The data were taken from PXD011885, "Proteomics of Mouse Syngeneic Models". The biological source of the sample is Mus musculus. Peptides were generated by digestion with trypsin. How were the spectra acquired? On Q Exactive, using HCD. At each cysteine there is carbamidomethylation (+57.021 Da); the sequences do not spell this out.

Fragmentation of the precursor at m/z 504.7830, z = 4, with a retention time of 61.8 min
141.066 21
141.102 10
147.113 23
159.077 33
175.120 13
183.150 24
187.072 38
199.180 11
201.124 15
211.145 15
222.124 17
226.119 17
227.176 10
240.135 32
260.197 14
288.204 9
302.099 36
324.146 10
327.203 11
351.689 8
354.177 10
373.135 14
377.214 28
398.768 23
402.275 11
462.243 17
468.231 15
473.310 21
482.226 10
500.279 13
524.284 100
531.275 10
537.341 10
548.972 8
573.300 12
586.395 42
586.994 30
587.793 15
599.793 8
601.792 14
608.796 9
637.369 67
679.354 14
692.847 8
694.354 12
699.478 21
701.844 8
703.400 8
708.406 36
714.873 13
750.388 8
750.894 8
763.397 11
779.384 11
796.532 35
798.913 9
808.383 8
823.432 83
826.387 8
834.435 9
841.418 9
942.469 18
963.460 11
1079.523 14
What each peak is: y1 at 147.11; y2 at 260.20; y4 at 402.28; y5 at 473.31; y6 at 586.40; y7 at 699.48; y8 at 796.53; y8^2+ at 398.77; y13^2+ at 703.40; y16^3+ at 586.99; b2-H2O at 240.14; b10-H2O^2+ at 601.79; b13-H2O^2+ at 763.40; b14-H2O^2+ at 798.91; b15-H2O^2+ at 834.44; a3 at 327.20; precursor-H2O^4+ at 500.28; internal PQQ at 354.18; internal PLLAAA at 537.34
Possible peptides: {"EKPQQHSFTHPLLAAALK": 0.99}
Mods: none; Molecular formula: C92H146N26O25; Precursor error: +3.8 ppm; Backbone bonds with an ion: 9 of 17; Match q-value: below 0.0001; Source protein: Transducin beta-like protein 2 (Tbl2, Q9R099); Species: Mus musculus; Measured neutral mass: 2015.103 Da